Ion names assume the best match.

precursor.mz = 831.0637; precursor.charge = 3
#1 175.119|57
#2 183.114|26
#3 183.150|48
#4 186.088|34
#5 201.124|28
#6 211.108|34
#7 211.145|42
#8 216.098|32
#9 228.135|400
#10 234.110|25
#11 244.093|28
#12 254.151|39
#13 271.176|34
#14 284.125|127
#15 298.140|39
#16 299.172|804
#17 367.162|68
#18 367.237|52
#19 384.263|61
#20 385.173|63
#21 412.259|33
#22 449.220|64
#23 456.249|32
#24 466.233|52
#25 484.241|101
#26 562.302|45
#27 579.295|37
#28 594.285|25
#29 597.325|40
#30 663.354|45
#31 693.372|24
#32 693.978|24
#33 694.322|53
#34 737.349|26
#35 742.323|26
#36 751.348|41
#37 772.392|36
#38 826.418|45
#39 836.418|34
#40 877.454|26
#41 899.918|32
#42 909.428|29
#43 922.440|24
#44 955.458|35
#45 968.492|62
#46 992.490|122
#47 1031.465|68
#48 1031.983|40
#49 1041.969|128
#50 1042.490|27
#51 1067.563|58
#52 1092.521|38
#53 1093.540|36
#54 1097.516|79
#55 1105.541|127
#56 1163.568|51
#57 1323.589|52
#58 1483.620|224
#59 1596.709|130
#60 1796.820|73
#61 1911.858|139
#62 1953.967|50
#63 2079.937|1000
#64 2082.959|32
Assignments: {"y18": 2079.937, "b3": 299.172, "b2": 228.135, "y12": 1483.620, "y16": 1911.858, "y13": 1596.709, "internal PAD": 284.125, "internal PADTV": 484.241, "y15": 1796.820, "y18-H2O++": 1031.465, "y4": 449.220, "internal PADT": 385.173, "a4": 384.263, "y11": 1323.589, "y10": 1163.568, "internal LP-CO": 183.150, "y6": 663.354, "y5": 562.302, "y7": 826.418, "internal LP": 211.145, "internal PADTVI": 597.325, "y9": 1092.521, "y8": 955.458, "a3": 271.176, "b2-NH3": 211.108, "internal NA": 186.088, "b4": 412.259, "b19-NH3": 2082.959, "internal TV": 201.124, "y12++": 742.323, "internal TV-H2O": 183.114}
Putative peptide: INALPADTVIC[Carbamidomethyl]C[Carbamidomethyl]AHEYTLGNMK - confident, 99%
Mods: carbamidomethylation on C11 and carbamidomethylation on C12
Matched intensity: 72%
Backbone bonds with an ion: 15 of 21
Order taken from the database: I1-N2, P5-A6, T8-V9, G19-K22

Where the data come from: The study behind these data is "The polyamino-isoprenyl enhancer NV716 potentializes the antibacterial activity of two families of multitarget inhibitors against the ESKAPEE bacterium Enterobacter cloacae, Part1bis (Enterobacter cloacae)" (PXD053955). The sample was sourced from Enterobacter cloacae. Enzyme: trypsin. Instrument of acquisition: Q Exactive Plus. Note that fragments of known charge are reported as if singly charged.